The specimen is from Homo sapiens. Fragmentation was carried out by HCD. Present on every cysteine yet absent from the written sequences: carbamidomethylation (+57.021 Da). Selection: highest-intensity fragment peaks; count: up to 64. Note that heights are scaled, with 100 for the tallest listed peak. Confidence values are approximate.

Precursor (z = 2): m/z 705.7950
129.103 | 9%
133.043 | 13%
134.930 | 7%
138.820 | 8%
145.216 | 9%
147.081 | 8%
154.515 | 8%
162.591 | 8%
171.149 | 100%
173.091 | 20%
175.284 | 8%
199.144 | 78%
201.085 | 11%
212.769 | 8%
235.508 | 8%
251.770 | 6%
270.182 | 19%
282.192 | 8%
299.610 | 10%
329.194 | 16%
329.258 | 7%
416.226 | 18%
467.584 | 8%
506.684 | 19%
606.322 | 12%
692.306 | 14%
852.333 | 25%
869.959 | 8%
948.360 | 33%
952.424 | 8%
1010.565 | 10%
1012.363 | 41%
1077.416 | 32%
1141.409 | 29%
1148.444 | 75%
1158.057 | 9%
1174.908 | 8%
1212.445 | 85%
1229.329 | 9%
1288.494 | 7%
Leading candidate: VVAECCM(+15.99)ESGPR
Reliability: very strong, 99%
Next best: n/a
Mods: oxidation on M7
Elemental formula: C54H91N17O21S3
Error: +1.2 ppm
Backbone bonds with an ion: 7 of 11
Source protein: Serpin B9 (SERPINB9, P50453)
Residues: 337-348
Species: Homo sapiens
Precursor neutral mass: 1409.575 Da
Order not shown by the fragments: M7-E8, G10-R12
Peak annotations: 133.043 [imm(C(cam))]; 171.149 [a(2)]; 173.091 [AE-CO internal]; 199.144 [b(2)]; 201.085 [AE internal]; 270.182 [b(3)]; 329.194 [y(3)]; 416.226 [y(4)]; 506.684 [y(8)(2+)]; 692.306 [y(6)]; 852.333 [y(7)]; 1012.363 [y(8)]; 1077.416 [y(9)-CH4SO]; 1141.409 [y(9)]; 1148.444 [y(10)-CH4SO]; 1212.445 [y(10)]